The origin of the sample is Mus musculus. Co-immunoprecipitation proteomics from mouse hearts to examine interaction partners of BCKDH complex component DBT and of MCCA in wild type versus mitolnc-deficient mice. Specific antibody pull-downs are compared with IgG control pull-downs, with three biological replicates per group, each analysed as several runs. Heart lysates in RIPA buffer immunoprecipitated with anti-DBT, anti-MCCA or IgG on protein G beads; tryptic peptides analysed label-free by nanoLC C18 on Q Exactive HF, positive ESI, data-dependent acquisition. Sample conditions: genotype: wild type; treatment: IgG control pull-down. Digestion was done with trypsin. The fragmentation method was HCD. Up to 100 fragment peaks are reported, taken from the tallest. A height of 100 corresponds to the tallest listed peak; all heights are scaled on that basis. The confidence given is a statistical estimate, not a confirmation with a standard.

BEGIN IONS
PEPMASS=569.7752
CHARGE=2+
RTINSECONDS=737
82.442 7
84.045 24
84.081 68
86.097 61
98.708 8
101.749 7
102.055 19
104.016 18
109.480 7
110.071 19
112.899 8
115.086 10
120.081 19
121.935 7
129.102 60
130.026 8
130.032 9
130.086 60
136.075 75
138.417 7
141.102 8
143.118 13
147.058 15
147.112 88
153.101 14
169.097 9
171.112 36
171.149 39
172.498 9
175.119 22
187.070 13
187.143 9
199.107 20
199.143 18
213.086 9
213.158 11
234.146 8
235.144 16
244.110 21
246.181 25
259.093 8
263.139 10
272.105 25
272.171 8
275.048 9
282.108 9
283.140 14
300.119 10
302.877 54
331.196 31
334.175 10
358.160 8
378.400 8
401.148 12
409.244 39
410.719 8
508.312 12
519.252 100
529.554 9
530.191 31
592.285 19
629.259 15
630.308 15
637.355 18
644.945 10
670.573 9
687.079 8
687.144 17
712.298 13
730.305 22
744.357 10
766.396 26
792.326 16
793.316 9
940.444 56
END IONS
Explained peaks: y1 = 147.112 | y2 = 246.181 | y3 = 409.244 | y4 = 508.312 | y5 = 637.355 | y6 = 766.396 | y7 = 940.444 | y8²⁺ = 519.252 | b2 = 199.107 | b6 = 730.305 | y1-H2O = 129.102 | y1-NH3 = 130.086 | b6-H2O = 712.298 | a2 = 171.112 | EEV internal = 358.160 | PC(pam)E internal = 401.148 | PC(pam)EE internal = 530.191 | PC(pam)EEV internal = 629.259 | PC(pam)EEVY internal = 792.326 | imm E-H2O = 84.045 | imm K-NH3 = 84.081 | imm E = 102.055 | imm Y = 136.075
Possible identities:
  TPC(pam)EEVYVK - probable, 90%
Modified residues: propionamide on C3
Precursor mass error: -1.5 ppm
Explained intensity: 53%
Cleavages seen: 8 of 8
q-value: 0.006
Observed mass: 1137.536 Da
Stretches of unproven order: none